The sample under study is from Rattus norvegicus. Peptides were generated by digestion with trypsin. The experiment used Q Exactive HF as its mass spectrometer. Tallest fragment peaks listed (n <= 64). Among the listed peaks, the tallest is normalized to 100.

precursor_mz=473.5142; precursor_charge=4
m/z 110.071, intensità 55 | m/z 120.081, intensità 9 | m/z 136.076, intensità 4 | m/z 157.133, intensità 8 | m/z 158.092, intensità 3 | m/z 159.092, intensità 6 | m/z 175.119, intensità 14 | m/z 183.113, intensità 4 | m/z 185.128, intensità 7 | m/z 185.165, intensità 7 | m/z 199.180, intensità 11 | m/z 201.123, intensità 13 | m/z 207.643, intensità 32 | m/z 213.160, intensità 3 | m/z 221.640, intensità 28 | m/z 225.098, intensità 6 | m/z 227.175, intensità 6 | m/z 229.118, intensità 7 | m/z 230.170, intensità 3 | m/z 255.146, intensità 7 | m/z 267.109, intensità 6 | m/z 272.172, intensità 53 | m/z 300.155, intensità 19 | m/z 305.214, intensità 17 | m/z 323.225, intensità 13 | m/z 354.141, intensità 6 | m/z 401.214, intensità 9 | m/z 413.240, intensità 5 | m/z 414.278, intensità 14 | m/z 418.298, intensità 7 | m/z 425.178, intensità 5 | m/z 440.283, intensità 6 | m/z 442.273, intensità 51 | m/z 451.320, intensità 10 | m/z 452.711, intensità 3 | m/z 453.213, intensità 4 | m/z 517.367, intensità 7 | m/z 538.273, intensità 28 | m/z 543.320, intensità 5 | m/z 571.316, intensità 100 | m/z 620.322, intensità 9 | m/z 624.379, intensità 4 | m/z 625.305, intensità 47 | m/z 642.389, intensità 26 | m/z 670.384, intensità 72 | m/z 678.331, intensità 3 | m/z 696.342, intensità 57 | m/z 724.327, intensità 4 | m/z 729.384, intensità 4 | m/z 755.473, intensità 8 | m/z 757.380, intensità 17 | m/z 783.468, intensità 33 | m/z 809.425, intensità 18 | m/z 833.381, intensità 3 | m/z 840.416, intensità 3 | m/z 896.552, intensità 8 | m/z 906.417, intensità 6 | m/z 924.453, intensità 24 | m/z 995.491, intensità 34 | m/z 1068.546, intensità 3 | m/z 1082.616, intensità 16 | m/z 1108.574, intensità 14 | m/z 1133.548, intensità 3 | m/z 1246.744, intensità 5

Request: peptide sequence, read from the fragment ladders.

For precursor m/z 473.5142 and charge 4+: neutral mass 1890.028 Da.

y ions read from the C-terminal end; the starting point is water plus a proton (19.018):
y1 175.119: +156.101 = R
y2 272.172: +97.053 = P
y3 401.214: +129.042 = E
y4 538.273: +137.059 = H
y5 625.305: +87.032 = S
y6 696.342: +71.037 = A
y7 809.425: +113.083 = L/I
y8 924.453: +115.028 = D
y9 995.491: +71.038 = A
y10 1108.574: +113.083 = L/I
Last y ion to whole peptide (MH+): 782.46 = a gap, not read here

b ladder as read from the N-terminus, with a proton (1.007) as the base:
b1 442.273: +441.266 = H with the terminal +304.21
b2 571.316: +129.043 = E
b3 670.384: +99.068 = V
b4 783.468: +113.084 = L/I
b5 896.552: +113.084 = L/I
b? 1082.616: +186.064 = a gap consistent with W, or A + D, or E + G

It matches (+304.21)-HEVILADIASHEPR, which is 1890.028 Da by calculation. The masses do not tell L from I, so that choice is not read from the ladders.

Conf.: almost certain
Fragment matches: 110.071 imm H | 157.133 internal LA-CO | 158.092 y1-NH3+ | 175.119 y1+ | 185.128 internal LA | 185.165 internal VI-CO | 199.180 internal IL-CO | 201.123 internal EV-CO | 213.160 internal VI | 221.640 b1++ | 225.098 internal SH | 227.175 internal IL | 229.118 internal EV | 255.146 y2-NH3+ | 267.109 internal HE | 272.172 y2+ | 300.155 internal LAD | 305.214 cleaved tag | 354.141 internal SHE | 401.214 y3+ | 413.240 internal ILAD | 414.278 a1+ | 425.178 internal ASHE | 442.273 b1+ | 538.273 y4+ | 543.320 a2+ | 571.316 b2+ | 625.305 y5+ | 642.389 a3+ | 670.384 b3+ | 678.331 y6-H2O+ | 696.342 y6+ | 755.473 a4+ | 783.468 b4+ | 809.425 y7+ | 896.552 b5+ | 924.453 y8+ | 995.491 y9+ | 1082.616 b7+ | 1108.574 y10+